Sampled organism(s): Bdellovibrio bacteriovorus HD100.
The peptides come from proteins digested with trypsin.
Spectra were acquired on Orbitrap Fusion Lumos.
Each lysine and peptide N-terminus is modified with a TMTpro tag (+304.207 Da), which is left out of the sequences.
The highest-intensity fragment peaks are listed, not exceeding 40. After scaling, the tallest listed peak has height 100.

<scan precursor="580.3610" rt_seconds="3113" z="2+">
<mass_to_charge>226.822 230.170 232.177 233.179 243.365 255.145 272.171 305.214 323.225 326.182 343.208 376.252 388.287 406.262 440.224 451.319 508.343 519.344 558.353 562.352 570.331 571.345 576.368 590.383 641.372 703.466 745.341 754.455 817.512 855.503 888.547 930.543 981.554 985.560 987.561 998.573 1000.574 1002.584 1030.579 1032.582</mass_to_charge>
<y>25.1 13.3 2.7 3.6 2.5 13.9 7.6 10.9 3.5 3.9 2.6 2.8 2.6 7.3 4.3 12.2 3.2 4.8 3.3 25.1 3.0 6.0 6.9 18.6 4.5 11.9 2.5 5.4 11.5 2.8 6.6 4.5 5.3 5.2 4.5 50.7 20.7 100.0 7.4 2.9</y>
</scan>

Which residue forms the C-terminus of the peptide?
Arginine, written R.

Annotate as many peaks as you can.
272.171 → y2 +PR
343.208 → y3 +A
570.331 → y5 +LN
641.372 → y6 +A
754.455 → y7 +I
406.262 → b1 +T
519.344 → b2 +I
590.383 → b3 +A
703.466 → b4 +L
817.512 → b5 +N
888.547 → b6 +A
255.145 → y2-17
326.182 → y3-17
440.224 → y4-17
305.214 → tag ion

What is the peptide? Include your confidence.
{"TIALNAPR": 0.90, "TLALNAPR": 0.05}
The I/L forms fit the peaks equally well.

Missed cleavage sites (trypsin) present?
No, none.

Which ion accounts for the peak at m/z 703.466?
The signal at m/z 703.466 is annotated b4: the first 4 residues (TIAL), charge 1+.

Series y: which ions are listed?
y2, y3, y5, y6 and y7.